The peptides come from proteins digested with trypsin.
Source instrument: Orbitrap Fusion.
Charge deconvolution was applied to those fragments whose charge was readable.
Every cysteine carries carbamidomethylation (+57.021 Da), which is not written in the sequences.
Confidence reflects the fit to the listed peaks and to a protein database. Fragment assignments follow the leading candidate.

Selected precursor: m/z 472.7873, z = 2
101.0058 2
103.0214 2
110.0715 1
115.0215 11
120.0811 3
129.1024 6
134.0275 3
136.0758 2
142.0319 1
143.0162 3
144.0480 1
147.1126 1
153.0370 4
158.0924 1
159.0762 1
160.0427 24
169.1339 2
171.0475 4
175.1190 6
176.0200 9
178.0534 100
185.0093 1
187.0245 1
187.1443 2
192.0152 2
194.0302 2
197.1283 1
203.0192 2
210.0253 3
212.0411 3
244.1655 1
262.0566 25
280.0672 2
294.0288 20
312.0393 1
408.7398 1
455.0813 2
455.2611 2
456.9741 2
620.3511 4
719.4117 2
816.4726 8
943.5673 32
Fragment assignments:
y1 +R	175.1190
y5	620.3511
y7 +PV	816.4726
y7(2+)	408.7398
y1-NH3	158.0924
Imm-F	120.0811
Putative IDs:
1. KPVQLFGR: good, 90%
Formula: C44H73N13O10
Theoretical neutral mass: 943.5603 Da
Explained intensity: 7%
Backbone bonds with an ion: 3 of 7
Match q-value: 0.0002